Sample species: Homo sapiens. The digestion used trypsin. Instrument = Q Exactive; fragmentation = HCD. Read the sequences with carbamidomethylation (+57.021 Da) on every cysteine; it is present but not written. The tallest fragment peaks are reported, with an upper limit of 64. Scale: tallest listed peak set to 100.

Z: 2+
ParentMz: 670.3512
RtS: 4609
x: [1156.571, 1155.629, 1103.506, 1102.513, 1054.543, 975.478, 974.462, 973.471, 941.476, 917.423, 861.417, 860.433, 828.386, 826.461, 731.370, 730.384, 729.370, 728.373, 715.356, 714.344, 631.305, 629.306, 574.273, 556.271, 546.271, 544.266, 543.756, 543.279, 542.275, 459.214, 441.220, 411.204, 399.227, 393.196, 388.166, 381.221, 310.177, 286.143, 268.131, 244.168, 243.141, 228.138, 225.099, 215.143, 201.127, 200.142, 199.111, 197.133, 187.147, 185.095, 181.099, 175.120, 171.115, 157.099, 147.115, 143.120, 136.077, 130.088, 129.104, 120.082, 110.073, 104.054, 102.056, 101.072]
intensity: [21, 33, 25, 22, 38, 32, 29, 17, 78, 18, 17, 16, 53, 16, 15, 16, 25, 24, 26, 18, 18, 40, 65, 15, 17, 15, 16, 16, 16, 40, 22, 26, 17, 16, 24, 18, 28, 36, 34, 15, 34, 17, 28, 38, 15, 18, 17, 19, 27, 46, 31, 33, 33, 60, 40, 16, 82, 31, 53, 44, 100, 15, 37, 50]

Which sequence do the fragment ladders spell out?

Precursor: m/z 670.3512; charge: 2+; neutral mass: 1338.688 Da.

y ions in order from the C-terminus, measured from water plus a proton (19.018):
y1 147.115: +128.097 = K
y2 310.177: +163.062 = Y
y3 441.220: +131.043 = M
y5 714.344: +273.124 = perhaps C(+57.02) + L/I, or S + W (order unknown)
y6 828.386: +114.042 = N
y7 941.476: +113.090 = L/I
y8 1054.543: +113.067 = L/I
Last y ion to MH+: 285.15 = perhaps E + R, or V + W (order unknown)

b ladder as read from the N-terminus, with a proton (1.007) as the base:
b2 185.095: +184.088 = perhaps P + S (order unknown)
b3 286.143: +101.048 = T
b4 399.227: +113.084 = L/I

So far the sequence reads [gap 184.088]TLLN[gap 273.124]MYK, with masses in place of the unread parts. L is written for L/I.

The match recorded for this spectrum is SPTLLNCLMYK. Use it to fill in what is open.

184.088: SP, 184.085 by calculation
273.124: C[+57.0215]L, 273.115 by calculation
Peptide mass: 1338.668 Da (calculated).

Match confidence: 0.99
Marked peaks:
mz,ion
104.054,immonium M
129.104,y1-18
130.088,y1-17
136.077,immonium Y
147.115,y1
157.099,a2
185.095,b2
268.131,b3-18
286.143,b3
310.177,y2
381.221,b4-18
399.227,b4
441.220,y3
714.344,y5
828.386,y6
941.476,y7
1054.543,y8